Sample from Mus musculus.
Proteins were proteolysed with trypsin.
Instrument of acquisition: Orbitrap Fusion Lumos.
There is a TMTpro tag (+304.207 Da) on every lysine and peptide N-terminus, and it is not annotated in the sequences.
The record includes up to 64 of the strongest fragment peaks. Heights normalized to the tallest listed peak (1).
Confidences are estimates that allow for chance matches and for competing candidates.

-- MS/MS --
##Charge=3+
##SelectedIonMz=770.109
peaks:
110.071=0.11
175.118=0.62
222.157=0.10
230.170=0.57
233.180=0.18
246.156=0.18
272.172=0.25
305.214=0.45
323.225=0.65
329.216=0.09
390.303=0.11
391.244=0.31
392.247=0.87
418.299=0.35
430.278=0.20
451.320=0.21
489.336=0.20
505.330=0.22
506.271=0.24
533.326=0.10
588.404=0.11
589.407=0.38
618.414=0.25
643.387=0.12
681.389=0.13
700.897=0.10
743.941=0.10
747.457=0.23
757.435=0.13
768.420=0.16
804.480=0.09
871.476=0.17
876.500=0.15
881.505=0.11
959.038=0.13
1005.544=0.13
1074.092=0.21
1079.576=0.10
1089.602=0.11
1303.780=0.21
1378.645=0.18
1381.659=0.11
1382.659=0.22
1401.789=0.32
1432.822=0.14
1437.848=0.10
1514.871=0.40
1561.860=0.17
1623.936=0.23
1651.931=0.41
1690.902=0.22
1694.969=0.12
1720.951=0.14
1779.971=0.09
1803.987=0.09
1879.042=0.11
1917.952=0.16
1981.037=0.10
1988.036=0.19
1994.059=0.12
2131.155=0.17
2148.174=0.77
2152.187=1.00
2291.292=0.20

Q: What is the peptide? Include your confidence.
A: SLLEEEKNNNVALAR
Probability: 0.99

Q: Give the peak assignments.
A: 175.118 (y1), 246.156 (y2), 305.214 (intact tag), 392.247 (b1), 430.278 (y4), 505.330 (b2), 618.414 (b3), 643.387 (y6), 747.457 (b4), 757.435 (y7), 871.476 (y8), 876.500 (b5), 959.038 (y14^2), 1005.544 (b6), 1303.780 (y9), 1432.822 (y10), 1437.848 (b7), 1561.860 (y11), 1690.902 (y12), 1779.971 (b10), 1803.987 (y13), 1879.042 (b11)

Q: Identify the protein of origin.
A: Envoplakin (Evpl, Q9D952), residues 1158 to 1172.

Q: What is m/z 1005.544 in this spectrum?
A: That's b6 at m/z 1005.544, in other words the first 6 residues (SLLEEE), charge 1+.

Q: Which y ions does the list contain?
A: y1, y2, y4, y6, y7, y8, y9, y10, y11, y12, y13 and y14.

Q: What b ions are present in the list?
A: b1, b2, b3, b4, b5, b6, b7, b10 and b11.